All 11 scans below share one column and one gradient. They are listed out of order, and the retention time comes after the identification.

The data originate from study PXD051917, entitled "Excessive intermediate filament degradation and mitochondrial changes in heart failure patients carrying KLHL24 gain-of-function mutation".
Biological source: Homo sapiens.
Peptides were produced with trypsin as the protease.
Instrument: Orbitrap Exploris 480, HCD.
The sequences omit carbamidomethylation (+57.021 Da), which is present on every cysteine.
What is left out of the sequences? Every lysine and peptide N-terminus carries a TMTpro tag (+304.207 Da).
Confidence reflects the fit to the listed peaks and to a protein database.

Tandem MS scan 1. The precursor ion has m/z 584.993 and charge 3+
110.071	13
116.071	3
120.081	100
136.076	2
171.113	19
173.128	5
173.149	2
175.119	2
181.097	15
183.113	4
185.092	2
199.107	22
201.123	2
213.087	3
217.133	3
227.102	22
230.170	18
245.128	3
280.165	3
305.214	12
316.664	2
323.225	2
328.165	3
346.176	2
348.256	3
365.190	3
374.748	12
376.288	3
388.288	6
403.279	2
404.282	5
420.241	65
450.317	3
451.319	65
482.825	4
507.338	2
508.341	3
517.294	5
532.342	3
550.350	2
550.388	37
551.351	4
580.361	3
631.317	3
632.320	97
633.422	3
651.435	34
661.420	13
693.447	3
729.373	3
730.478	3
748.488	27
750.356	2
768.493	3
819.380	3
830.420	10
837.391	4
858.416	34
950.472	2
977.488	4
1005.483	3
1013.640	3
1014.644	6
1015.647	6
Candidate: DPDPEFPTVK, 99%
Fragment matches: 120.081 [F immonium]; 171.113 [PT-CO internal]; 173.128 [TV-CO internal]; 181.097 [PT-H2O internal]; 183.113 [TV-H2O internal]; 185.092 [PD-CO internal]; 199.107 [PT internal]; 201.123 [TV internal]; 213.087 [PD internal]; 217.133 [FP-CO internal]; 227.102 [PE internal]; 245.128 [FP internal]; 305.214 [tag ion]; 328.165 [FPT-H2O internal]; 346.176 [FPT internal]; 374.748 [y4^2+]; 420.241 [b1]; 451.319 [y1]; 517.294 [b2]; 550.388 [y2]; 632.320 [b3]; 633.422 [y3-H2O]; 651.435 [y3]; 729.373 [b4]; 730.478 [y4-H2O]; 748.488 [y4]; 830.420 [a5]; 858.416 [b5]; 977.488 [a6]; 1005.483 [b6]
Retention time: 91.0 min

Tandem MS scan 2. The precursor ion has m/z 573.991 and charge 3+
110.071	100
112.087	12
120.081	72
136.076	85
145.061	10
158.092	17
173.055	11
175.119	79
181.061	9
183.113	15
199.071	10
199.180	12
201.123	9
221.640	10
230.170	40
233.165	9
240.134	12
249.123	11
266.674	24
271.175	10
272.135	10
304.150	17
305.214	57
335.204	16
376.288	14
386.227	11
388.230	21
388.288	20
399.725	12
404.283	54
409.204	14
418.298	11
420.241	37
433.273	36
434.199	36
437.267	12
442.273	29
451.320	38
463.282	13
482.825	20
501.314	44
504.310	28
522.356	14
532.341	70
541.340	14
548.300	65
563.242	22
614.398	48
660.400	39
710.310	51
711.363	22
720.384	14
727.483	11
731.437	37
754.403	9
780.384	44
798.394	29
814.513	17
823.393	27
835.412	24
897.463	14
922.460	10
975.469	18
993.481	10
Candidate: QATDDASLLIVNR, 99%
Fragment matches: 112.087 [R-NH3 immonium]; 158.092 [y1-NH3]; 175.119 [y1]; 272.135 [y2-NH3]; 305.214 [tag ion]; 388.230 [y3]; 433.273 [b1]; 501.314 [y4]; 504.310 [b2]; 614.398 [y5]; 720.384 [b4]; 727.483 [y6]; 814.513 [y7]; 835.412 [b5]; 975.469 [b7-H2O]; 993.481 [b7]
Probably mixed in: DQYSVIFESGDR (3+), giving 434.199 [y4]; 548.300 [b2]; 563.242 [y5]; 710.310 [y6]; 711.363 [b3]; 798.394 [b4]; 823.393 [y7]; 897.463 [b5]; 922.460 [y8]
Retention time: 90.6 min

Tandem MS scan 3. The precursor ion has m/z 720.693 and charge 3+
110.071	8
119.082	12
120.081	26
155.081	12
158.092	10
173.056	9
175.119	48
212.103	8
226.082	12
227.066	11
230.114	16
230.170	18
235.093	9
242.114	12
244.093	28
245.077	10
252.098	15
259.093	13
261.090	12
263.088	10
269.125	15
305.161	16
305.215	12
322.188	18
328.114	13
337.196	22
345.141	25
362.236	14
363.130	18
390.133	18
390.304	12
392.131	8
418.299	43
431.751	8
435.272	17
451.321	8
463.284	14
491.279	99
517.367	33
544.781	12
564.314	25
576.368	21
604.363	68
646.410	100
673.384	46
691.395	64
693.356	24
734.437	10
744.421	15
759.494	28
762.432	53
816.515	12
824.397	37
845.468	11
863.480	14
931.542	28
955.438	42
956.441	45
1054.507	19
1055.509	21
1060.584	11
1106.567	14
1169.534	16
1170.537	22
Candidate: GEISATQDVMMEEIFR, 99%
Fragment matches: 120.081 [F immonium]; 158.092 [y1-NH3]; 175.119 [y1]; 212.103 [TQ-H2O internal]; 230.114 [TQ internal]; 235.093 [MM-CO internal]; 244.093 [QD internal]; 259.093 [EE internal]; 261.090 [ME internal]; 263.088 [MM internal]; 305.161 [y2-NH3]; 305.215 [tag ion]; 322.188 [y2]; 345.141 [TQD internal]; 362.236 [b1]; 390.133 [MEE internal]; 392.131 [MME internal]; 435.272 [y3]; 463.284 [a2]; 491.279 [b2]; 564.314 [y4]; 576.368 [a3]; 604.363 [b3]; 673.384 [b4-H2O]; 691.395 [b4]; 693.356 [y5]; 734.437 [a5]; 744.421 [b5-H2O]; 762.432 [b5]; 824.397 [y6]; 845.468 [b6-H2O]; 863.480 [b6]; 955.438 [y7]; 956.441 [y7 isotope]; 1054.507 [y8]; 1055.509 [y8 isotope]; 1106.567 [b8]; 1169.534 [y9]; 1170.537 [y9 isotope]
Retention time: 121.8 min

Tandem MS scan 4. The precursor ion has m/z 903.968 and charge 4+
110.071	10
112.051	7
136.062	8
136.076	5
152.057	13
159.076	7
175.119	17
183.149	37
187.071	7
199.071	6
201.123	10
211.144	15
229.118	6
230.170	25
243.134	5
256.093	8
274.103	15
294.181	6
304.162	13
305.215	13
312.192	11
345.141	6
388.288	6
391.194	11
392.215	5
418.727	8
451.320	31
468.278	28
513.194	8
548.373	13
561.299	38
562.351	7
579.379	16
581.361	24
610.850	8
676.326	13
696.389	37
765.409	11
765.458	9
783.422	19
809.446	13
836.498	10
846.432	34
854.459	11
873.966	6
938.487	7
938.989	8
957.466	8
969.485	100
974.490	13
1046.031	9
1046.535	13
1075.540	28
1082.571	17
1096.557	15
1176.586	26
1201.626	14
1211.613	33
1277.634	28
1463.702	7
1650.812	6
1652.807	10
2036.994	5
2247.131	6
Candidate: YIDSADLEPITSQEEPVRYHEAWQK, 99%
Fragment matches: 110.071 [H immonium]; 136.076 [Y immonium]; 159.076 [SA internal]; 183.149 [PI-CO internal]; 187.071 [AD internal]; 201.123 [ID-CO internal]; 211.144 [PI internal]; 229.118 [ID internal]; 243.134 [LE internal]; 256.093 [DSA-H2O internal]; 274.103 [DSA internal]; 294.181 [PIT-H2O internal]; 305.215 [tag ion]; 312.192 [PIT internal]; 345.141 [SQE internal]; 451.320 [y1]; 468.278 [b1]; 562.351 [y2-NH3]; 579.379 [y2]; 581.361 [b2]; 696.389 [b3]; 765.409 [b4-H2O]; 765.458 [y3]; 783.422 [b4]; 809.446 [y10^2+]; 836.498 [y4]; 854.459 [b5]; 873.966 [y11^2+]; 938.487 [y12^2+]; 938.989 [y12^2+ isotope]; 969.485 [b6]; 1046.031 [y14^2+]; 1046.535 [y14^2+ isotope]; 1082.571 [b7]; 1096.557 [y15^2+]; 1201.626 [y17^2+]; 1211.613 [b8]
Retention time: 99.6 min

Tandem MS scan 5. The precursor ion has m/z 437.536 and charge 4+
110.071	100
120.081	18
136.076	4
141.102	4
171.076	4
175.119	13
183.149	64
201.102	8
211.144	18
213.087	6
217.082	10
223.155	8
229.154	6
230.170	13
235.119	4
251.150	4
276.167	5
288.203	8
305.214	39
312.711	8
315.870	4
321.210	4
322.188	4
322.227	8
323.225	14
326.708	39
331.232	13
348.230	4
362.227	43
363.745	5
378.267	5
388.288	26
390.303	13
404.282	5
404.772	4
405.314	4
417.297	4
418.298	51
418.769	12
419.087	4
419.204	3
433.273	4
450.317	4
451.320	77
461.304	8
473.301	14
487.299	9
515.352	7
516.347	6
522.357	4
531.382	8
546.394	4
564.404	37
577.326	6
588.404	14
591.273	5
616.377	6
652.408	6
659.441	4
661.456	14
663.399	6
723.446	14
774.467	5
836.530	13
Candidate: LPHALHIPLK, 99%
Fragment matches: 110.071 [H immonium]; 183.149 [IP-CO internal]; 211.144 [IP internal]; 223.155 [LH-CO internal]; 235.119 [PH internal]; 251.150 [LH internal]; 305.214 [tag ion]; 322.188 [HAL internal]; 326.708 [b3^2+]; 331.232 [y3^2+]; 362.227 [b4^2+]; 390.303 [a1]; 418.298 [b1]; 418.769 [b5^2+]; 451.320 [y1]; 487.299 [b6^2+]; 515.352 [b2]; 546.394 [y2-H2O]; 564.404 [y2]; 652.408 [b3]; 661.456 [y3]; 723.446 [b4]; 836.530 [b5]
Retention time: 96.5 min

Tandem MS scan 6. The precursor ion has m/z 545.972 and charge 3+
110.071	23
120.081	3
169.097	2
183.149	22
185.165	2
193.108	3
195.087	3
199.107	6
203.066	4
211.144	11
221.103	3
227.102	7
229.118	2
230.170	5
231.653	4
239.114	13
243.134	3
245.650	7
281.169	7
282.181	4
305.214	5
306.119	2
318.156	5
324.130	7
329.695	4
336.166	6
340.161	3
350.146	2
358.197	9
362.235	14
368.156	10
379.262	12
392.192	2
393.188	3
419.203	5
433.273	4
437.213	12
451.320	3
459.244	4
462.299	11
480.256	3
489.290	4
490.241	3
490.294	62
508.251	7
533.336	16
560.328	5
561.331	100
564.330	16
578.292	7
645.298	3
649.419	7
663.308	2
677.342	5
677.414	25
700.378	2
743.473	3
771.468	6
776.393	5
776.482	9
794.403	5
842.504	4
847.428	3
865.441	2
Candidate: GQAPLAPTHTPEL, 99%
Fragment matches: 110.071 [H immonium]; 169.097 [AP internal]; 183.149 [PL-CO internal]; 199.107 [PT internal]; 211.144 [PL internal]; 221.103 [TH-H2O internal]; 227.102 [PE internal]; 239.114 [TH internal]; 243.134 [y2-H2O]; 282.181 [APL internal]; 305.214 [tag ion]; 318.156 [PTH-H2O internal]; 336.166 [PTH internal]; 340.161 [THT internal]; 358.197 [y3]; 362.235 [b1]; 437.213 [PTHT internal]; 459.244 [y4]; 462.299 [a2]; 490.294 [b2]; 533.336 [a3]; 561.331 [b3]; 578.292 [y5-H2O]; 663.308 [PTHTPE internal]; 743.473 [a5]; 771.468 [b5]; 776.393 [y7-H2O]; 794.403 [y7]; 842.504 [b6]; 847.428 [y8-H2O]; 865.441 [y8]
Retention time: 85.7 min

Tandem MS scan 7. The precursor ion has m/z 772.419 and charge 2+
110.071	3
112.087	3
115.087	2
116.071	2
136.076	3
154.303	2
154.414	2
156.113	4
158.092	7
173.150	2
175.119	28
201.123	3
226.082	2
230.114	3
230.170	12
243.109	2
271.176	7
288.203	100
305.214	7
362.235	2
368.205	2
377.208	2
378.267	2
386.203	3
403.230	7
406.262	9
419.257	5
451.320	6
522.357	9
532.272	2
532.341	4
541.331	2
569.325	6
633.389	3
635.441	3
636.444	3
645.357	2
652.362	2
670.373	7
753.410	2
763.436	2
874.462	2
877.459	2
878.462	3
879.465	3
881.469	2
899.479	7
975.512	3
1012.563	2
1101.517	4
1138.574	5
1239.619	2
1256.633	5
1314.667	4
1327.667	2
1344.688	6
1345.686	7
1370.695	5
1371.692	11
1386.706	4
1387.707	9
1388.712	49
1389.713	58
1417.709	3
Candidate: TYTTQLEDLR, 99%
Fragment matches: 112.087 [R-NH3 immonium]; 136.076 [Y immonium]; 158.092 [y1-NH3]; 175.119 [y1]; 230.114 [TQ internal]; 271.176 [y2-NH3]; 288.203 [y2]; 305.214 [tag ion]; 378.267 [a1]; 386.203 [y3-NH3]; 403.230 [y3]; 406.262 [b1]; 532.272 [y4]; 541.331 [a2]; 569.325 [b2]; 645.357 [y5]; 652.362 [b3-H2O]; 670.373 [b3]; 753.410 [b4-H2O]; 874.462 [y7]; 881.469 [b5-H2O]; 899.479 [b5]; 975.512 [y8]; 1012.563 [b6]; 1138.574 [y9]; 1256.633 [b8]
Retention time: 84.8 min

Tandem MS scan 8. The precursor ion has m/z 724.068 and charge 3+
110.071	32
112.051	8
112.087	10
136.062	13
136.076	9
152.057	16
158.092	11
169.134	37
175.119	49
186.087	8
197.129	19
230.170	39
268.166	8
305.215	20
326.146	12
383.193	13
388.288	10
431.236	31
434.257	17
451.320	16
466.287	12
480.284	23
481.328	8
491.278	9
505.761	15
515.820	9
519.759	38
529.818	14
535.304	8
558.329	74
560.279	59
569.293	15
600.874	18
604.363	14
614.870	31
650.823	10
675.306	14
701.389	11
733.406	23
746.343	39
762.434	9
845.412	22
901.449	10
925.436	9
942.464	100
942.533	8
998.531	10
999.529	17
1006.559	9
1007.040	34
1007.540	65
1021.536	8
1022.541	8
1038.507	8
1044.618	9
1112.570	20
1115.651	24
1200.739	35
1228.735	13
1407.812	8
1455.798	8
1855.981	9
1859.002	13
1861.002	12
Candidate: QRELQVGIPVADEAGQR, 99%
Fragment matches: 112.087 [R-NH3 immonium]; 158.092 [y1-NH3]; 169.134 [PV-CO internal]; 175.119 [y1]; 186.087 [GQ internal]; 197.129 [PV internal]; 268.166 [GIP internal]; 305.215 [tag ion]; 383.193 [PVAD internal]; 431.236 [y4]; 480.284 [b5^2+]; 519.759 [y10-NH3^2+]; 529.818 [b6^2+]; 558.329 [b7^2+]; 560.279 [y5]; 614.870 [b8^2+]; 675.306 [y6]; 701.389 [b3-NH3]; 746.343 [y7]; 845.412 [y8]; 925.436 [y9-NH3]; 942.464 [y9]; 942.533 [b5-NH3]; 1112.570 [y11]; 1115.651 [b7]; 1200.739 [a8]; 1228.735 [b8]
Retention time: 82.1 min

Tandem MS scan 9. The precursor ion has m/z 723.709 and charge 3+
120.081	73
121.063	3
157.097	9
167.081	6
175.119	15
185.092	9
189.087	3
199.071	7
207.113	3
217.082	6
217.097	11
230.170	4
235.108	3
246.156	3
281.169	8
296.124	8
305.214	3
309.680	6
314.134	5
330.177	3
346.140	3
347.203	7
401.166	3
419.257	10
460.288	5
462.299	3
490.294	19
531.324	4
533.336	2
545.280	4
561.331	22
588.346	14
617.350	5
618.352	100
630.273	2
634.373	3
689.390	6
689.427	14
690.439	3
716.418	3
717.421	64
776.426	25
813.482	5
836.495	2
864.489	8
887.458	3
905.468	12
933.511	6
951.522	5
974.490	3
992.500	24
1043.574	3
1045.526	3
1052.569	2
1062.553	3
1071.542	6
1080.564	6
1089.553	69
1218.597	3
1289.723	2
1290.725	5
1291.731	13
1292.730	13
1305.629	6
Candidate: NAAGVFSEPSESTGAITAR, 99%
Fragment matches: 120.081 [F immonium]; 157.097 [GV internal]; 167.081 [PS-H2O internal]; 175.119 [y1]; 185.092 [PS internal]; 189.087 [ST internal]; 199.071 [SE-H2O internal]; 207.113 [FS-CO internal]; 217.082 [SE internal]; 217.097 [FS-H2O internal]; 235.108 [FS internal]; 246.156 [y2]; 296.124 [SEP-H2O internal]; 305.214 [tag ion]; 314.134 [SEP internal]; 330.177 [y3-NH3]; 347.203 [y3]; 401.166 [SEPS internal]; 419.257 [b1]; 460.288 [y4]; 462.299 [a2]; 490.294 [b2]; 531.324 [y5]; 533.336 [a3]; 545.280 [y11^2+]; 561.331 [b3]; 588.346 [y6]; 618.352 [b4]; 689.390 [y7]; 689.427 [a5]; 717.421 [b5]; 776.426 [y8]; 836.495 [a6]; 864.489 [b6]; 887.458 [y9-H2O]; 905.468 [y9]; 933.511 [b7-H2O]; 951.522 [b7]; 974.490 [y10-H2O]; 992.500 [y10]; 1052.569 [a8]; 1062.553 [b8-H2O]; 1071.542 [y11-H2O]; 1080.564 [b8]; 1089.553 [y11]; 1218.597 [y12]; 1305.629 [y13]
Retention time: 85.2 min

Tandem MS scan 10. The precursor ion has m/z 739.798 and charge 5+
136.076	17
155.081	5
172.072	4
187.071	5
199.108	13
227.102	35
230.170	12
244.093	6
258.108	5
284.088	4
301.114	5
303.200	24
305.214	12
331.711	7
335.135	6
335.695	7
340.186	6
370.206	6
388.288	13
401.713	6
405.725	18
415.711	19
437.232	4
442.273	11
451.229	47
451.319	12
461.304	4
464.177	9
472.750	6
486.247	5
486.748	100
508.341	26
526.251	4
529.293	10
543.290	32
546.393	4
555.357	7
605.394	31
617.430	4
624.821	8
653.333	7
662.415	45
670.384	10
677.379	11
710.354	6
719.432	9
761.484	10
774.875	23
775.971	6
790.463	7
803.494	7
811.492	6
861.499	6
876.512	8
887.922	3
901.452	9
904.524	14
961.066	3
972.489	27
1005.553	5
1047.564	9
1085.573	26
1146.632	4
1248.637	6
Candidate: HIDCAAIYGNEPEIGEALKEDVGPGK, 99%
Fragment matches: 136.076 [Y immonium]; 155.081 [GP internal]; 172.072 [GN internal]; 187.071 [GE internal]; 199.108 [EP-CO internal]; 227.102 [EP internal]; 244.093 [NE internal]; 258.108 [GEA internal]; 301.114 [GNE internal]; 303.200 [y3^2+]; 305.214 [tag ion]; 331.711 [y4^2+]; 335.135 [YGN internal]; 335.695 [b3^2+]; 340.186 [PEI internal]; 415.711 [b4^2+]; 442.273 [b1]; 451.229 [b5^2+]; 451.319 [y1]; 464.177 [YGNE internal]; 486.748 [b6^2+]; 508.341 [y2]; 526.251 [PEIGE internal]; 543.290 [b7^2+]; 546.393 [LK internal]; 555.357 [b2]; 605.394 [y3]; 617.430 [ALK internal]; 624.821 [b8^2+]; 653.333 [b9^2+]; 662.415 [y4]; 670.384 [b3]; 677.379 [KED internal]; 710.354 [b10^2+]; 719.432 [y8^2+]; 761.484 [y5]; 774.875 [b11^2+]; 775.971 [y9^2+]; 790.463 [LKED internal]; 811.492 [y10^2+]; 876.512 [y6]; 887.922 [b13^2+]; 901.452 [b5]; 904.524 [y12^2+]; 961.066 [y13^2+]; 972.489 [b6]; 1005.553 [y7]; 1085.573 [b7]; 1248.637 [b8]
Retention time: 102.7 min

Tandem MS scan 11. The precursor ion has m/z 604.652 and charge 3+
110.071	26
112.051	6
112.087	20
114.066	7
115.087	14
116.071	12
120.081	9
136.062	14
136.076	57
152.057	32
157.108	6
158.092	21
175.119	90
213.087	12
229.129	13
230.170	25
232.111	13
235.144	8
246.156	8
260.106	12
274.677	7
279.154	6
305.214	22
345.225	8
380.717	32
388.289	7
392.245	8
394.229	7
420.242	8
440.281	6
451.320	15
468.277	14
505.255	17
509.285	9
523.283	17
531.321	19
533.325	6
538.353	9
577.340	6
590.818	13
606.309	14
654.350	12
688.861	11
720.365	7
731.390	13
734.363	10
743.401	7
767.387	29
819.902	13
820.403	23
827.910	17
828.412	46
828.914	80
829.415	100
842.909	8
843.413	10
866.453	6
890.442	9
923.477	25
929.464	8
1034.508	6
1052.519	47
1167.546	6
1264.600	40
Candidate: SRPDEGVYVCVAR, 99%
Fragment matches: 112.087 [R-NH3 immonium]; 136.076 [Y immonium]; 157.108 [y1-H2O]; 158.092 [y1-NH3]; 175.119 [y1]; 213.087 [PD internal]; 229.129 [y2-NH3]; 232.111 [VC-CO internal]; 246.156 [y2]; 260.106 [VC internal]; 274.677 [b2^2+]; 305.214 [tag ion]; 345.225 [y3]; 380.717 [b4^2+]; 392.245 [b1]; 505.255 [y4]; 523.283 [b7^2+]; 531.321 [b2-NH3]; 654.350 [b9^2+]; 734.363 [b10^2+]; 743.401 [b4-NH3]; 767.387 [y6]; 866.453 [y7]; 923.477 [y8]; 929.464 [b6-NH3]; 1034.508 [y9-H2O]; 1052.519 [y9]; 1167.546 [y10]; 1264.600 [y11]
Retention time: 68.1 min